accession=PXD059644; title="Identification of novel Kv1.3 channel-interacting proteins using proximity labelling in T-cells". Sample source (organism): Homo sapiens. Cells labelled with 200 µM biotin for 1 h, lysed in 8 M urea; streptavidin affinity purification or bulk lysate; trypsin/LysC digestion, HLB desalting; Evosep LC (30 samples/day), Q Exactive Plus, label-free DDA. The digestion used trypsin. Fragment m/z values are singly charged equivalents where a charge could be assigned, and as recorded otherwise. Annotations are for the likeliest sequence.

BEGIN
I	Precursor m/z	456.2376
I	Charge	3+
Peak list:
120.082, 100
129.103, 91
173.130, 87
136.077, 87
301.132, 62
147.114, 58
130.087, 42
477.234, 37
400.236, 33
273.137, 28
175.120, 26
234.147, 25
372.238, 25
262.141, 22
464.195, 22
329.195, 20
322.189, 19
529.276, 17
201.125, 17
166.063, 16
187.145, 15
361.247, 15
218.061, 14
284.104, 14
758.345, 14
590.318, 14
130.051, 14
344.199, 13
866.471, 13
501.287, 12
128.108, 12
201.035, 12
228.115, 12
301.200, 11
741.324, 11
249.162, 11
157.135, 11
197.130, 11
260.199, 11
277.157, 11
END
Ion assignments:
* 129.103 = y1-H2O
* 173.130 = a2
* 136.077 = Y immonium
* 147.114 = y1
* 130.087 = y1-NH3
* 477.234 = y4
* 262.141 = y2
* 464.195 = YHY internal
* 201.125 = b2
* 590.318 = y5
* 866.471 = y7
Interpretation: TVYHYLISQDK
Assignment confidence: 0.99
Mods: none | Molecular formula: C63H95N15O19 | Monoisotopic mass: 1365.6929 Da | Error: -1.4 ppm | Backbone bonds with an ion: 6 of 10 | Residues whose order the peaks leave open: T1-V2, Y3-H4, Y5-L6, S8-Q9